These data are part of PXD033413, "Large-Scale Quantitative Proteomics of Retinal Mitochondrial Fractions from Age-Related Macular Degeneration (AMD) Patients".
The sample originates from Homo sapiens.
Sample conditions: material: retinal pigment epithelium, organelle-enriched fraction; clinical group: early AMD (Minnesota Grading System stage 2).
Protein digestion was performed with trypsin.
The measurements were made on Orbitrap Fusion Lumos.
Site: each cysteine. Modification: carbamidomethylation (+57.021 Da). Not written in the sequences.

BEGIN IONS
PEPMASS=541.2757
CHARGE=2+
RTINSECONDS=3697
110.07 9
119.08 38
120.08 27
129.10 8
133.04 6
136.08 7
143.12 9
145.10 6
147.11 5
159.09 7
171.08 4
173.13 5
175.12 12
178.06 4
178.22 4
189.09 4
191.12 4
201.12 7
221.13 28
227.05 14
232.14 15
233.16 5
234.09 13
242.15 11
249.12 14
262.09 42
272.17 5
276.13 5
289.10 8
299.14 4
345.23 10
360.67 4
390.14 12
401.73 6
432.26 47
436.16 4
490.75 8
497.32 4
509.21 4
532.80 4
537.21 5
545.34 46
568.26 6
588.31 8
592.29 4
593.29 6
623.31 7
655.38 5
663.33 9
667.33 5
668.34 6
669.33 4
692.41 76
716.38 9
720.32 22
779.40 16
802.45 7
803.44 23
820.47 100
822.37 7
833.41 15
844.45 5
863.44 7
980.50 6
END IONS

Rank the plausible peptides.
  TCQFLSIGR, probability 99%

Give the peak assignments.
imm F 120.08
imm C(cam) 133.04
internal-LS-CO 173.13
y1 175.12
internal-LS 201.12
y2 232.14
a2 234.09
b2 262.09
internal-QF 276.13
internal-CQ 289.10
y3 345.23
b3 390.14
y7-H2O²⁺ 401.73
y4 432.26
internal-CQF 436.16
y8²⁺ 490.75
a4 509.21
b4 537.21
y5 545.34
y6 692.41
y7-H2O 802.45
y7-NH3 803.44
y7 820.47
y8 980.50

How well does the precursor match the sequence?
The expected m/z is 541.2766, making the error -1.6 ppm.

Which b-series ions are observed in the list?
b2, b3 and b4.

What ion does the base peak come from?
The m/z 820.47 peak is y7, meaning the last 7 residues (QFLSIGR), charge 1+.